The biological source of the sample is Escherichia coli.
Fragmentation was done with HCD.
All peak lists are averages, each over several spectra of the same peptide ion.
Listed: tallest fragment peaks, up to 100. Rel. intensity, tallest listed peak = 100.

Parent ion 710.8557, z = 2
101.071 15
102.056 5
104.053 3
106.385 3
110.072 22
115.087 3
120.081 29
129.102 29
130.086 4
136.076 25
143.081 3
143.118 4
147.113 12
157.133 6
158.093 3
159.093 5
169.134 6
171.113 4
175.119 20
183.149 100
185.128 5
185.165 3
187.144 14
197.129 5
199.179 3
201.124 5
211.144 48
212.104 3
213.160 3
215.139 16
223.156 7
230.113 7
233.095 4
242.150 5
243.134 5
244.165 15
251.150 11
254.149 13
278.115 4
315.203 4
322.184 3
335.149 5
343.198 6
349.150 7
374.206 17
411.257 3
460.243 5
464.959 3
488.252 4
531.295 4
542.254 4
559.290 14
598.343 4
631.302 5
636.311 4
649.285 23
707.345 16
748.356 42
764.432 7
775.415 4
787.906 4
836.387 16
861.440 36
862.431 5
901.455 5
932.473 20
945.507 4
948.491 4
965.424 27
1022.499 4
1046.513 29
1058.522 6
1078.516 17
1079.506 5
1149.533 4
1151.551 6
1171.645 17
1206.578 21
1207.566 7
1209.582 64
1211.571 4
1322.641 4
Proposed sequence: PIYN(deam)AIVWQC(cam)R
Confidence: 98%
Matched intensity: 38%; Source protein: Glycerol kinase (glpK, P0A6F3); Species: Escherichia coli; Residues the ladder does not order: P1-I2, W8-Q9
Peak labels: y1+ +R (175.119); y2+ +C(cam) (335.149); y4+ +WQ (649.285); y5+ +V (748.356); y6+ +I (861.440); y7+ +A (932.473); b2+ +PI (211.144); b3+ +Y (374.206); y1-NH3+ (158.093); b5-H2O+ (542.254); a2+ (183.149); immonium Q (101.071); immonium Y (136.076); immonium W (159.093); y6+ 13C (862.431)
Probably mixed in: LTGALEEAANEFR/2 at m/z 710.86, with b2+ (215.139); y2+ (322.184); b4+ (343.198); y5+ (636.311); y6+ (707.345); y7+ (836.387); y8+ (965.424); y9+ (1078.516); y11+ (1206.578)